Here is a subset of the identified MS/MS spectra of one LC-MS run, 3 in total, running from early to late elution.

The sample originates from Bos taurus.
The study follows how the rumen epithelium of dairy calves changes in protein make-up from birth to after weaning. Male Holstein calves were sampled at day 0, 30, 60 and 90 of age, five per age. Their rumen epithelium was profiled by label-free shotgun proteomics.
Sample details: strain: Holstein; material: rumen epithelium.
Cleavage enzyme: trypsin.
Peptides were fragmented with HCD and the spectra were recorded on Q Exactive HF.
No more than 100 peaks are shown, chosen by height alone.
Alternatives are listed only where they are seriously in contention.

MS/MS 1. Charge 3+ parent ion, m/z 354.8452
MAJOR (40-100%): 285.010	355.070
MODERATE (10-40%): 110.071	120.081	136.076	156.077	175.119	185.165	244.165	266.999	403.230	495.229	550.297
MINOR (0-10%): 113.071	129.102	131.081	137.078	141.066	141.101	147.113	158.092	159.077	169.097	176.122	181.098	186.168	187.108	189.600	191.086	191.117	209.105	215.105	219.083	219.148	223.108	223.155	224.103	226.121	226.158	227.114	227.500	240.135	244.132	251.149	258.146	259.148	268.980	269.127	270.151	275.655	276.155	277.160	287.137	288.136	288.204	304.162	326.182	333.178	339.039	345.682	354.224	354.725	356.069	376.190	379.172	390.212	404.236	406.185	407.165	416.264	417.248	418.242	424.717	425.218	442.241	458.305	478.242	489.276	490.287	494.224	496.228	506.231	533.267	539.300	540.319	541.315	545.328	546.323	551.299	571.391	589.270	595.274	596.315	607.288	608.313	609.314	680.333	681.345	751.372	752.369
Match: VDPAFDKDR (0.90)
Explained intensity: 11%
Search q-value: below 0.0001
Observed mass: 1061.514 Da
Residues the ladder does not order: V1-D2, K7-D8
Annotation:
imm(F) 120.081
y1-NH3+ 158.092
y1+ 175.119
y1+ M+1 176.122
a2+ 187.108
b2+ 215.105
y6++ 376.190
y3+ 418.242
y7++ 424.717
y7++ M+1 425.218
y4+ 533.267
y5+ 680.333
y6+ 751.372
y6+ M+1 752.369

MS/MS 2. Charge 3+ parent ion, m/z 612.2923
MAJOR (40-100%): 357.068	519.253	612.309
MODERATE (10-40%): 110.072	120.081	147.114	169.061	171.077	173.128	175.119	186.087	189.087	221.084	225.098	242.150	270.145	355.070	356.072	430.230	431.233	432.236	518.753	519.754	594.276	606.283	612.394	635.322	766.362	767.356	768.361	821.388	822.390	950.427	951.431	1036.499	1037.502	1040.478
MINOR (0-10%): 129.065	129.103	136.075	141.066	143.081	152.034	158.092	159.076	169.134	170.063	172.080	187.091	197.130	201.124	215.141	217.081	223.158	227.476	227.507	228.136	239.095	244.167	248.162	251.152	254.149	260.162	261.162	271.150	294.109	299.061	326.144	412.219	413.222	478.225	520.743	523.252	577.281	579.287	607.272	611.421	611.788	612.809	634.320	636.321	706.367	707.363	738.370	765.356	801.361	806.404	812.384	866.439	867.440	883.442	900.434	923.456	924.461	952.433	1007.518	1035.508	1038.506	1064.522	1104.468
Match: KLEGEDEVESLGAESSR (0.90)
Explained intensity: 8%
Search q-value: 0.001
Taxon: Bos taurus
Observed mass: 1833.855 Da
Residues the ladder does not order: K1-E7, S10-L11, G12-A13, E14-S16
Annotation:
y1-NH3+ 158.092
y1+ 175.119
b5-H2O++ 270.145
y4+ 478.225
y6+ 606.283
b7+ 801.361
y8+ 806.404
b8+ 900.434

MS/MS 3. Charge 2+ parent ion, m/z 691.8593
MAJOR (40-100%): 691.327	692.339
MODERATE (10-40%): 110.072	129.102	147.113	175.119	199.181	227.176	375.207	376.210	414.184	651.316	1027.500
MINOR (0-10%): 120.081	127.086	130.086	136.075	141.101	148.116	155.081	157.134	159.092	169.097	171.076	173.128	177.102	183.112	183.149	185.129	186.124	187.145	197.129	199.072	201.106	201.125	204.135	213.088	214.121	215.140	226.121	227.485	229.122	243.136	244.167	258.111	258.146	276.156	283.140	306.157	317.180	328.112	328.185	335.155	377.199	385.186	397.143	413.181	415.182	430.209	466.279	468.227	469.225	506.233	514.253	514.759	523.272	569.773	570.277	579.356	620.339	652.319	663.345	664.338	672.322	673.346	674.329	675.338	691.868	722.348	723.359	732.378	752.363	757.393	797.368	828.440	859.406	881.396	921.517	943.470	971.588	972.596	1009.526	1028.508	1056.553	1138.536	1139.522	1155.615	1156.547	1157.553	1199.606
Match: ILEPAHAPFMEK (0.99)
Explained intensity: 29%
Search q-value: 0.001
Taxon: Bos taurus
Observed mass: 1381.704 Da
Residues the ladder does not order: P4-A5, P8-M10
Annotation:
imm(H) 110.072
imm(F) 120.081
y1-H2O+ 129.102
y1-NH3+ 130.086
y1+ 147.113
y1+ M+1 148.116
a2+ 199.181
b2+ 227.176
y2-H2O+ 258.146
y2+ 276.156
PAH internal 306.157
y7++ 430.209
y9++ 514.253
y9++ M+1 514.759
y10-H2O++ 569.773
y10-H2O++ M+1 570.277
y5+ 651.316
y5+ M+1 652.319
y6+ 722.348
y7+ 859.406
y9+ 1027.500
y9+ M+1 1028.508
y10-H2O+ 1138.536
y10-NH3+ 1139.522
y10+ 1156.547
y10+ M+1 1157.553